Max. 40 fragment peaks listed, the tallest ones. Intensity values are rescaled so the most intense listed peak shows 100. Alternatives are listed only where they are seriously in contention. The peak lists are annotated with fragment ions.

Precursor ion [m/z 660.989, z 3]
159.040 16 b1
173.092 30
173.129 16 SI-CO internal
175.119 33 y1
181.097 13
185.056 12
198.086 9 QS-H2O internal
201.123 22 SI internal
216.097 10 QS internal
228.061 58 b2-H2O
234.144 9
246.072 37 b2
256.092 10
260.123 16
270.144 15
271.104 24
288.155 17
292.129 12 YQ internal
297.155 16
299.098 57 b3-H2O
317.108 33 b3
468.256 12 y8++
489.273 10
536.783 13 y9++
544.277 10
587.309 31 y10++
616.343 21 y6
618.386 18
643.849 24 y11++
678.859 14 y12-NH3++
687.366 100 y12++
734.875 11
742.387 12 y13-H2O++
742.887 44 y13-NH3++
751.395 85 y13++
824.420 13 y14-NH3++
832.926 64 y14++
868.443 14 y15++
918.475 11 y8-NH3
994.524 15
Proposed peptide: (carb)-DSAYQSITHYRPVSASR
Probability correct: 99%
Molecular formula: C84H129N27O29
Intensity explained: 77%
Bonds covered: 11 of 16
Protein: Emerin (EMD, P50402)
Location: 158-174
Precursor neutral mass: 1979.945 Da
Residues the ladder does not order: Y10-R11, P12-S16

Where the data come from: Sample from Homo sapiens. Sample conditions: material: lung tissue; clinical group: adjacent non-tumor lung; method: label-free LC-MS/MS, Q Exactive, basic reversed-phase fractionation; fraction: bRPLC fraction 06. Cleaved with trypsin. The peptide ions were fragmented by HCD.